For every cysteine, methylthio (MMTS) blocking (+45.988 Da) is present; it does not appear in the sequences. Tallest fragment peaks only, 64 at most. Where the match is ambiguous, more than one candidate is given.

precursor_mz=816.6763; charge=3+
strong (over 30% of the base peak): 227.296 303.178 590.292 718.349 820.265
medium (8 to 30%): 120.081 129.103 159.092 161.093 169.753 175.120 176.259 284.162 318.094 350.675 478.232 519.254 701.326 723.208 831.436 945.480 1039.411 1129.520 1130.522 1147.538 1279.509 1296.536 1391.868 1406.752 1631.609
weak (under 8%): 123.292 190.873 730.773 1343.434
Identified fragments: 161.093 a2 | 175.120 y1 | 284.162 b3-H2O | 303.178 y2 | 318.094 internal-SDD | 350.675 y6-H2O++ | 519.254 y4 | 590.292 y5 | 701.326 y6-NH3 | 718.349 y6 | 831.436 y7 | 945.480 y8 | 1039.411 b10 | 1129.520 y10-H2O | 1130.522 y10-H2O isotope | 1147.538 y10 | 1279.509 y11-NH3 | 1296.536 y11
Call: TSLCSALSDDLCSDNLQATDQR (confidence 90%)
Elemental formula: C94H158N28O40S4
Calculated mass: 2447.0073 Da
Cleavages seen: 10 of 21
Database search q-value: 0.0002

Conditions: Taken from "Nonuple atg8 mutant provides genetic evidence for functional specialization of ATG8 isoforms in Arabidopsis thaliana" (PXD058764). Sample source (organism): Arabidopsis thaliana. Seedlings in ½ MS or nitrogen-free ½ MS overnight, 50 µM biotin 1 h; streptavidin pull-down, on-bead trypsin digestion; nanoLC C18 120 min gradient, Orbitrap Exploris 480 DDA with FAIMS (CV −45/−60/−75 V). The proteins had been digested by trypsin. Fragmentation by HCD; spectra measured on Orbitrap Exploris 480.